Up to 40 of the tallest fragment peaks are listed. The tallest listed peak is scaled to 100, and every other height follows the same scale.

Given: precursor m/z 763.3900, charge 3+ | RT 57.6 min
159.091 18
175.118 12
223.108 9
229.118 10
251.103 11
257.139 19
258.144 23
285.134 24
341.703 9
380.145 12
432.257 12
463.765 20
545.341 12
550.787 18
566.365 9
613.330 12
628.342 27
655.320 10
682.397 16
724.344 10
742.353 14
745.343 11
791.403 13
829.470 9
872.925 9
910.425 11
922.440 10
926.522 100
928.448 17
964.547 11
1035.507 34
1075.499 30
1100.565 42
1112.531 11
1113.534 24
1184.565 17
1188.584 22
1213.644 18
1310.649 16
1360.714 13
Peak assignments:
mz,ion
175.118,y1 +R
432.257,y4 +SVA
545.341,y5 +L
682.397,y6 +H
341.703,y6++
829.470,y7 +F
926.522,y8 +P
463.765,y8++
1100.565,y9 +C(pam)
550.787,y9++
1213.644,y10 +L
1360.714,y11 +F
285.134,b2 +HF
655.320,b5 +QEI
742.353,b6 +S
1075.499,b8 +WF
1188.584,b9 +L
724.344,b6-H2O
910.425,b7-H2O
257.139,a2
258.144,SVA internal
159.091,imm(W)
Rank 1: HFQEISWFLC(pam)PFHLSVAR (90%)
Molecular formula: C109H154N28O25S | Monoisotopic mass: 2287.1361 Da | Mass error: +5.3 ppm | Bond coverage: 12 of 17 | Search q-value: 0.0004 | Source protein: Ribosomal protein uL30-like (RPL7L1, Q6DKI1) | Protein's organism: Homo sapiens | Order not fixed by the main ion series: H1-F2, Q3-I5, S15-A17

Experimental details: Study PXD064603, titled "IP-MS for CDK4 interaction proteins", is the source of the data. The specimen is from Homo sapiens. Flag immunoprecipitation-mass spectrometry was used to find proteins that interact with CDK4, seeking deubiquitinases that control CDK4 stability. HEK-293T cells were transfected with Flag-tagged CDK4 or an empty Flag vector and the anti-Flag pull-downs were compared. Experimental condition: strain: HEK-293T; material: cells; genotype: Flag empty vector; treatment: anti-Flag immunoprecipitation; time: 48 h after transfection; extract: Flag M2-agarose pull-down, SDS-PAGE. The digestion used trypsin. For these measurements the instrument was Orbitrap Fusion Lumos and fragmentation was done by HCD.